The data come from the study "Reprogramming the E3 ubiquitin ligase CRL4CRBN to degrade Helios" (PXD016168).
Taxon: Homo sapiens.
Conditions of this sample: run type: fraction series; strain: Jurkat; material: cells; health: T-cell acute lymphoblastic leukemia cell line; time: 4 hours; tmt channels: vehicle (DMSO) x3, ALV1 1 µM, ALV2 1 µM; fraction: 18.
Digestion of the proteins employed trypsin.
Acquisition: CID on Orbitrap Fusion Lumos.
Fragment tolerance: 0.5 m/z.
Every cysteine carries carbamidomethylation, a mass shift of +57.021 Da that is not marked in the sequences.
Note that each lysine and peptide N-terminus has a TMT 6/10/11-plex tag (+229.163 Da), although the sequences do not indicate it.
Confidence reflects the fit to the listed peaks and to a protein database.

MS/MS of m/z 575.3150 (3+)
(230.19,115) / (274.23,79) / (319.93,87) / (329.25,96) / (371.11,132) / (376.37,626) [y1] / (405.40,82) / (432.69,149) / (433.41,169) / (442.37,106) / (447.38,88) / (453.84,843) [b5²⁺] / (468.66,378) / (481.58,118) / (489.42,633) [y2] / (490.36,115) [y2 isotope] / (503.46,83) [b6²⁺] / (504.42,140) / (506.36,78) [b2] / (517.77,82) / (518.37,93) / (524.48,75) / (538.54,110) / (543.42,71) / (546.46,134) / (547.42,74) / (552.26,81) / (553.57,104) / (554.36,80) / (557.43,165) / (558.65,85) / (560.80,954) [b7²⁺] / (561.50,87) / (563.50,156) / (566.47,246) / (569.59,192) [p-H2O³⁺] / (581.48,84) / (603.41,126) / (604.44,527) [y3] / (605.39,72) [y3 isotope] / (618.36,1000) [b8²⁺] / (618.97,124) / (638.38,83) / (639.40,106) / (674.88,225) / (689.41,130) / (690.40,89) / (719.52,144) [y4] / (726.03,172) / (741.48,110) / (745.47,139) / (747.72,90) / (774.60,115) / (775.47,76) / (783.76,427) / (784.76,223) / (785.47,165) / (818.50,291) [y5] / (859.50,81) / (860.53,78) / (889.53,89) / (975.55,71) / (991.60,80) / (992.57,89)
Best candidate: FEREDVDDIK, near certain, 99%
Calculated mass: 1722.9194 Da
Cleavages seen: 6 of 9
Organism: Homo sapiens
Neutral mass: 1722.923 Da